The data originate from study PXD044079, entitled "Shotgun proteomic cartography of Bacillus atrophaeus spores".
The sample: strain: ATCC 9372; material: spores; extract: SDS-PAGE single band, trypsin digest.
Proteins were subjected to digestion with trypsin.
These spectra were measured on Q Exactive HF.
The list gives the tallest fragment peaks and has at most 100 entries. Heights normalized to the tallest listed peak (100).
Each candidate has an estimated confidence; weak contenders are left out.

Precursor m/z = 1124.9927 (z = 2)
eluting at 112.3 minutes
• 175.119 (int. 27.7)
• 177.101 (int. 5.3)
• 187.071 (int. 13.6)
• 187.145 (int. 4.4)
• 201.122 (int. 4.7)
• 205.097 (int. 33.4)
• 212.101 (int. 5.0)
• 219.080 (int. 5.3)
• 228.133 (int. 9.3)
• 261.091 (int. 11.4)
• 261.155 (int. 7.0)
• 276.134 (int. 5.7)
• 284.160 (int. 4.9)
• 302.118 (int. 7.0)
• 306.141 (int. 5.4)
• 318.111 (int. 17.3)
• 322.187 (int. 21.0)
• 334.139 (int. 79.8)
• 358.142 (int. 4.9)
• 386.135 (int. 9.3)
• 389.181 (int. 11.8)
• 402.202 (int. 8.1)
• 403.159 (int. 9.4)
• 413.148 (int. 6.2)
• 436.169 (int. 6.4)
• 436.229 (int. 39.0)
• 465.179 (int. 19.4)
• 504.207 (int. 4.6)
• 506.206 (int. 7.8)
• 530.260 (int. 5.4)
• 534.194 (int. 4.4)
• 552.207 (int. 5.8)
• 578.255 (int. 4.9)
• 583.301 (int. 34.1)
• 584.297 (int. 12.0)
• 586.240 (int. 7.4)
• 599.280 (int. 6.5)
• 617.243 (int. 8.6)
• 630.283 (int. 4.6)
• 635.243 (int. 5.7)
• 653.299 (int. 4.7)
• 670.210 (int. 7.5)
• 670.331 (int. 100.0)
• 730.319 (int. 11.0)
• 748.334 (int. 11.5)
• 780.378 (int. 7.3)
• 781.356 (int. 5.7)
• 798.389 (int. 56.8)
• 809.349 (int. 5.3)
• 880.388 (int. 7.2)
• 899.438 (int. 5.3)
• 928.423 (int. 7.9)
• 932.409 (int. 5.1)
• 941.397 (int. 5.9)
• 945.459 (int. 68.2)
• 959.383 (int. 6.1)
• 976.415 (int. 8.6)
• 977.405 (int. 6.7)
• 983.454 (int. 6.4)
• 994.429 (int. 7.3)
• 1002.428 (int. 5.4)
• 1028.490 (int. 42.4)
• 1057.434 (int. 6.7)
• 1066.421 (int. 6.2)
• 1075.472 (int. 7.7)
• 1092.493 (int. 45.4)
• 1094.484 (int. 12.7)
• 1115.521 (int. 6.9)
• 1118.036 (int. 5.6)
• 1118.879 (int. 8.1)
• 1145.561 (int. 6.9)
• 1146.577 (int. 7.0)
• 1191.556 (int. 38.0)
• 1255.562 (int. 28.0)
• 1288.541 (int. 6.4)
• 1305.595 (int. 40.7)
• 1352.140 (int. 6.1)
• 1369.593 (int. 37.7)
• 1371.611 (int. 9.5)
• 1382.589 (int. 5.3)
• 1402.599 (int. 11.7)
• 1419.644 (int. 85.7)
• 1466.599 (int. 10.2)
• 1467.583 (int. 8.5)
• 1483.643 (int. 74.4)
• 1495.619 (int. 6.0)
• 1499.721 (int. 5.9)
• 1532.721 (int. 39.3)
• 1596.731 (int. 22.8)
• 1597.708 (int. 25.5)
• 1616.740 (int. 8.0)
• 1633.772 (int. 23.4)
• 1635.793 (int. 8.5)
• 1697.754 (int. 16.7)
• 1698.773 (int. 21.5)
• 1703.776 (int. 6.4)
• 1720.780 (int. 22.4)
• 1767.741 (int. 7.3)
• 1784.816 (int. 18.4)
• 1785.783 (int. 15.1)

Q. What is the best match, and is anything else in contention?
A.
1. FGEMSTLNNYM(ox)FQSFNFR 99%

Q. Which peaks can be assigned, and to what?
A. 175.119 (y1); 177.101 (a2); 187.071 (GE internal); 205.097 (b2); 219.080 (MS internal); 228.133 (LN internal); 261.091 (EM internal); 276.134 (FQ internal); 306.141 (a3); 318.111 (GEM internal); 322.187 (y2); 334.139 (b3); 436.229 (y3); 465.179 (b4); 534.194 (b5-18); 552.207 (b5); 583.301 (y4); 635.243 (b6-18); 653.299 (y5-17); 670.331 (y5); 748.334 (b7-18); 780.378 (y6-18); 781.356 (y6-17); 798.389 (y6); 880.388 (b8); 928.423 (y7-17); 945.459 (y7); 976.415 (b9-18); 977.405 (b9-17); 994.429 (b9); 1028.490 (y8-64); 1075.472 (y8-17); 1092.493 (y8); 1191.556 (y9-64); 1255.562 (y9); 1305.595 (y10-64); 1369.593 (y10); 1419.644 (y11-64); 1466.599 (y11-17); 1483.643 (y11); 1532.721 (y12-64); 1596.731 (y12); 1633.772 (y13-64); 1697.754 (y13); 1784.816 (y14)

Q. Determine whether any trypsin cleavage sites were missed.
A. There are none.

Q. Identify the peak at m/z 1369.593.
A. The m/z 1369.593 peak is y10, meaning the last 10 residues (NYMFQSFNFR), charge 1+.

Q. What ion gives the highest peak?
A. mz=670.331; ion=y5; description=the last 5 residues (SFNFR), charge 1+